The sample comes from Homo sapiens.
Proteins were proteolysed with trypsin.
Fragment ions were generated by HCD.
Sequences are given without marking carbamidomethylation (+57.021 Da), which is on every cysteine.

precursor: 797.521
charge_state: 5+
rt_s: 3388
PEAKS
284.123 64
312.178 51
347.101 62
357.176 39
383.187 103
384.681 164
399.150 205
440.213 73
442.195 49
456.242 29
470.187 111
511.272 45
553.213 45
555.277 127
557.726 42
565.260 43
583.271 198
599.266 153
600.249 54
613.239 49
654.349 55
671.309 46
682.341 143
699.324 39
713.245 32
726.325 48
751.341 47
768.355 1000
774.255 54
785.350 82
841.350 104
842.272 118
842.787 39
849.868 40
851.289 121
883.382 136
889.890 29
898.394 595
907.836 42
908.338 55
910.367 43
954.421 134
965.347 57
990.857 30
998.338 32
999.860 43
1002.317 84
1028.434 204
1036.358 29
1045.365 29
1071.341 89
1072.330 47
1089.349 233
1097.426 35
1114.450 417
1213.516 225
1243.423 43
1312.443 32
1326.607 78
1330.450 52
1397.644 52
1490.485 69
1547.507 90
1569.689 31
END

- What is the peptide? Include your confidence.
  GDGWHCECSPGSCGPGLDCVPEGDALVCADPCQAHR (confidence 99%)

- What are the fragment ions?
  768.36 y6, 898.39 y16^2, 1114.45 y9, 1089.35 b9, 1213.52 y10, 399.15 internal PEGD, 583.27 internal PEGDAL, 384.68 y6^2, 599.27 y16^3, 883.38 y7, 954.42 y8, 851.29 b16^2, 470.19 internal PEGDA, 841.35 y15-NH3^2, 1547.51 b14, 1071.34 b9-H2O, 1002.32 b8, 785.35 y14^2, 1326.61 y11, 1490.49 b13, 284.12 internal PEG, 347.10 internal CAD, 965.35 b18^2, 908.34 b17^2+i, 774.26 b14^2, 1330.45 b12, 1397.64 y12, 312.18 y2, 442.20 y7^2, 671.31 y5, 511.27 y4, 553.21 b5, 1243.42 b11, 557.73 y9^2, 907.84 b17^2, 849.87 y15^2, 699.32 y12^2, 357.18 internal GDAL, 1097.43 y9-NH3, 713.25 b6, 1312.44 b12-H2O, 1569.69 y14, 1045.37 b19^2, 1036.36 b19-H2O^2, 889.89 y16-NH3^2

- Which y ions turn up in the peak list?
  y2, y4, y5, y6, y7, y8, y9, y10, y11, y12, y14, y15 and y16.

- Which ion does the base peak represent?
  Identity of m/z 768.355: y6 - the last 6 residues (PCQAHR), charge 1+.

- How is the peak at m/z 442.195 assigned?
  m/z 442.195 is due to y7^2, that is, the last 7 residues (DPCQAHR), charge 2+.